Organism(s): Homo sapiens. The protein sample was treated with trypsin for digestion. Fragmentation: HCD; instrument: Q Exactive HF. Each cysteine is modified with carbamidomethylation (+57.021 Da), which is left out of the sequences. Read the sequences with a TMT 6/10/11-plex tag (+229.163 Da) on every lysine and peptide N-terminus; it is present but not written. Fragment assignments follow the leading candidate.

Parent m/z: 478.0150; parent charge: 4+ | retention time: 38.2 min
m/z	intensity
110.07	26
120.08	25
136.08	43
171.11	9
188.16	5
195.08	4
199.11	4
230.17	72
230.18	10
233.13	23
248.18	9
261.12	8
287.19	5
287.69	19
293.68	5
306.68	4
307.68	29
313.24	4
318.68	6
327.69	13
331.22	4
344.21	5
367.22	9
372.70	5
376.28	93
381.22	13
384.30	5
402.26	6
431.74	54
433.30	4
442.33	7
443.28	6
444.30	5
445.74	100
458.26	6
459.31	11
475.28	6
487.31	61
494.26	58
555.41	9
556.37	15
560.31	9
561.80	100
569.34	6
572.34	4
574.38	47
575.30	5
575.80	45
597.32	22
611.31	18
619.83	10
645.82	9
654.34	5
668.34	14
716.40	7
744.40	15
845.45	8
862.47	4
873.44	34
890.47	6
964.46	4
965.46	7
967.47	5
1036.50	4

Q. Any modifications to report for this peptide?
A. None.

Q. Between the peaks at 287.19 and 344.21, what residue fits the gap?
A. The spacing comes out at 57.02. That corresponds to glycine (G), residue mass 57.02.

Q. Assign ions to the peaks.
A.
120.08  imm. F
136.08  imm. Y
171.11  internal PT-CO
199.11  internal PT
230.17  cleaved tag
233.13  internal PY-CO
261.12  internal PY
287.19  b1
287.69  y3^2
307.68  b4^2
344.21  b2
372.70  b5-NH3^2
376.28  y1
381.22  b5^2
445.74  b6^2
458.26  b3
459.31  y2-H2O
494.26  b7^2
556.37  y3-H2O
574.38  y3
575.80  b8^2
611.31  b9^2
668.34  b10^2
744.40  b5-NH3
862.47  a6
873.44  b6-NH3
890.47  b6

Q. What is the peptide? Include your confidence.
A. GGNRFEPYANPTK
Confidence: confident, 99%
Other contenders: none

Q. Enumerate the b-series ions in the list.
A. b1, b2, b3, b4, b5, b6, b7, b8, b9 and b10.

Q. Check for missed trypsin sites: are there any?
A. Total missed: 1 (after R4).

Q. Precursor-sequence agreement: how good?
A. Error in ppm: +2.6 (calculated m/z 478.0138).

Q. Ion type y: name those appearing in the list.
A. y1 and y3.